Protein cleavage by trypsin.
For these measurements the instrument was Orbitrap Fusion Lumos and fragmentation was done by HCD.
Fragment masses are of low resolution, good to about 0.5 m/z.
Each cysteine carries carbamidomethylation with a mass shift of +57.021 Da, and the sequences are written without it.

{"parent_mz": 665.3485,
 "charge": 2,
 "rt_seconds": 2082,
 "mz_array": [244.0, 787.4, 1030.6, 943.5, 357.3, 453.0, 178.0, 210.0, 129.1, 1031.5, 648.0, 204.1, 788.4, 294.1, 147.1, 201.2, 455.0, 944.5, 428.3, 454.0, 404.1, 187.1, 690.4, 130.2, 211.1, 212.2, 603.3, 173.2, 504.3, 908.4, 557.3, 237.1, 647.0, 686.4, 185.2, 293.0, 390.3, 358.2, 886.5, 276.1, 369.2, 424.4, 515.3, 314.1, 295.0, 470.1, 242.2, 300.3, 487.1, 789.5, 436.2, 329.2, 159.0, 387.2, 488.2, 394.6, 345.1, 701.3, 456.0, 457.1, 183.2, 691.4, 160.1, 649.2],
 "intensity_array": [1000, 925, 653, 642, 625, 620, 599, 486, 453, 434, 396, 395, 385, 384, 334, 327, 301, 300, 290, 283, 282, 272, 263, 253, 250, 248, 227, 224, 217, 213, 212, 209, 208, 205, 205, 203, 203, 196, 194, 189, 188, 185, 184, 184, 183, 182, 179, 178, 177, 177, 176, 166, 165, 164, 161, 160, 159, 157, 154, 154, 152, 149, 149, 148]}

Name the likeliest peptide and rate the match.
EAVQEERQRGK - 99%

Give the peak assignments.
129.1 is y1-H2O, 147.1 is y1, 173.2 is a2, 187.1 is y2-NH3, 201.2 is b2, 204.1 is y2, 300.3 is b3, 428.3 is b4, 557.3 is b5, 686.4 is b6, 1030.6 is y8, 1031.5 is y8 13C

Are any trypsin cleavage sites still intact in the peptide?
Cleavage was missed after R7 and R9, for a total of 2.